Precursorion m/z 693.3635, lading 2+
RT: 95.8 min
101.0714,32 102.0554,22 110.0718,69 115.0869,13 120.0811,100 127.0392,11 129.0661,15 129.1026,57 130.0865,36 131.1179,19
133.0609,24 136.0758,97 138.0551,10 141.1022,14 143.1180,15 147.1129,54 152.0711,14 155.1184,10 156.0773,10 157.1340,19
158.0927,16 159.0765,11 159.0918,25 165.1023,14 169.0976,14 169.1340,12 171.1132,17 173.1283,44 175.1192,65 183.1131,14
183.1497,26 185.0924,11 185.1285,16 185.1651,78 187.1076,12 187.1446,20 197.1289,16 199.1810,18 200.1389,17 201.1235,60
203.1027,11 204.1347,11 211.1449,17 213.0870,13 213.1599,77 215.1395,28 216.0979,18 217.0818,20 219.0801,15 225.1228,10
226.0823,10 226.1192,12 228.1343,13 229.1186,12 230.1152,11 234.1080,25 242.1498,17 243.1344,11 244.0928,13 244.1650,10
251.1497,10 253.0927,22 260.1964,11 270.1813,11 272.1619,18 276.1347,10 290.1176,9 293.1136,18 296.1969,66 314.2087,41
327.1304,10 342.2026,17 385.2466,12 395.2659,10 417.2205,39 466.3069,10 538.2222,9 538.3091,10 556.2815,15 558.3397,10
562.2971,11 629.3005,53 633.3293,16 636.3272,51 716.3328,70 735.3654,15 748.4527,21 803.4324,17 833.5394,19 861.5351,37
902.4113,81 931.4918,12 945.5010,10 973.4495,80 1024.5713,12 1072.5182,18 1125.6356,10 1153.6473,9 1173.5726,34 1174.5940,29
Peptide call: VLTVAWSPDNQR
P(correct): 99%
Mods: none
Precursor mass error: +1.8 ppm
Intensity explained: 34%
Bonds covered: 8 of 11
Protein: Anaphase-promoting complex subunit 4-like WD40 domain-containing protein (aipl-1, O17939)
Location: 528-539
Observed mass: 1384.712 Da
Assignments:
mz,ion
101.0714,Imm-Q
158.0927,y1-NH3
159.0918,Imm-W
175.1192,y1
185.1651,a2
213.1599,b2
272.1619,int. TVA
296.1969,b3-H2O
314.2087,b3
327.1304,int. PDN
385.2466,int. LTVA
395.2659,b4-H2O
417.2205,y3
466.3069,b5-H2O
629.3005,y5
716.3328,y6
902.4113,y7
973.4495,y8
1072.5182,y9
1173.5726,y10

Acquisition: Species in the dataset: Caenorhabditis elegans and Homo sapiens. Digestion of the proteins employed trypsin. Instrument and fragmentation method: Q Exactive HF, HCD.